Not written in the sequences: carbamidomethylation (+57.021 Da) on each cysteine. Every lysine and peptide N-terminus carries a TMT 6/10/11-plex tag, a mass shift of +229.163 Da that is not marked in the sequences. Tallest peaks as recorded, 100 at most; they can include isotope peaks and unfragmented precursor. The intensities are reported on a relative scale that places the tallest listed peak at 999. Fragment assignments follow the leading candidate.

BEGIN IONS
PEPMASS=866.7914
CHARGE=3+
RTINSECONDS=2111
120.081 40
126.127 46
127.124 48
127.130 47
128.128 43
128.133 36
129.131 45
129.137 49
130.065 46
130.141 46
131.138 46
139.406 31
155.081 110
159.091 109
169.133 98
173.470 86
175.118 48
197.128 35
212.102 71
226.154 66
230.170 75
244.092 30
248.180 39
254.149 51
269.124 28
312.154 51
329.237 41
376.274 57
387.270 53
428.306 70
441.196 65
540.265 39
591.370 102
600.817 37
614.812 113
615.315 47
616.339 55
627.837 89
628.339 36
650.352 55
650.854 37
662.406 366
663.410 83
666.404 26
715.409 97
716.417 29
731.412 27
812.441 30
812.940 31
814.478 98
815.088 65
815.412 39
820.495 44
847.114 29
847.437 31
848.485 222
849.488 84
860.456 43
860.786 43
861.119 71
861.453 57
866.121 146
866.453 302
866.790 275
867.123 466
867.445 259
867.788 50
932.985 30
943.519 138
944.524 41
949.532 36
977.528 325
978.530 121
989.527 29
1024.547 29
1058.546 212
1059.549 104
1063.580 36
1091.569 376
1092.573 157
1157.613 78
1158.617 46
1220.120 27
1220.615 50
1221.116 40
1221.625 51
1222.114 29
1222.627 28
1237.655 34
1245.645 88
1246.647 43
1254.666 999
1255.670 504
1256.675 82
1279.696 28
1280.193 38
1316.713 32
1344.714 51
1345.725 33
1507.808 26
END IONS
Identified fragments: y11 1254.666 | y11 13C 1255.670 | prec 3+ 13C 867.123 | b7 1091.569 | b4 662.406 | b6 977.528 | prec 3+ 866.790 | b5 848.485 | y9 1058.546 | b7 13C 1092.573 | y8 943.519 | b6 13C 978.530 | int(PG) 155.081 | imm. W 159.091 | y9 13C 1059.549 | b3 591.370 | int(VP-CO) 169.133 | y7 814.478 | y6 715.409 | y11 2+ 627.837 | b9 1245.645 | b5 13C 849.488 | b4 13C 663.410 | y11 13C2 1256.675 | y10 1157.613 | cleaved tag 230.170 | int(NP) 212.102 | b2 428.306 | int(PVDE) 441.196 | y5 616.339 | y3 387.270 | int(PGV) 254.149 | b10 1344.714 | int(PVD) 312.154 | reporter 129.137 | y1 175.118 | reporter 127.124 | reporter 127.130 | reporter 126.127 | reporter 131.138 | y10 13C 1158.617 | reporter 130.141 | reporter 129.131 | a5 820.495 | b9 13C 1246.647 | reporter 128.128 | y8 13C 944.524 | b1 329.237 | int(PVDEV) 540.265 | reporter 128.133 | y11 2+ 13C 628.339 | a7 1063.580 | a6 949.532 | int(VP) 197.128 | b10 13C 1345.725 | a10 1316.713 | int(EN) 244.092 | y6 13C 716.417 | int(NPG) 269.124 | y14 1507.808
What it could be: {"VVYAWENPGVPVDEVVNDVLR": "high"}
Mods: only the fixed ones
Formula: C116[13C]4H185N28[15N]O35
Monoisotopic mass: 2597.3692 Da
Mass error: -6.5 ppm
Intensity explained: 75%
Backbone bonds with an ion: 17 of 20
From protein: Heterokaryon incompatibility protein HET-C-like protein (CTHT_0006940, G0RYJ7)
Position in protein: 506-526
Neutral mass: 2597.352 Da
Residues the ladder does not order: P8-G9, N17-D18, V19-L20

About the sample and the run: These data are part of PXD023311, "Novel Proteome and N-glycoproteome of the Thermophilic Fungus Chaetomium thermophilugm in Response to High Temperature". Organism of origin: Thermochaetoides thermophila. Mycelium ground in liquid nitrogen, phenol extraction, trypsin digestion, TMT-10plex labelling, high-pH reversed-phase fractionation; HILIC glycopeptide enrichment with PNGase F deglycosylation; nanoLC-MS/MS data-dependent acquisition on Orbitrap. Sample conditions: strain: CGMCC 3.17990; material: mycelium; medium: CCM medium; time: 3 days growth; temperature: 30, 50 and 55 °C mixed in one TMT set; fraction: 18. Proteolysis: trypsin. Tandem mass spectra were obtained on Q Exactive Plus by means of HCD fragmentation.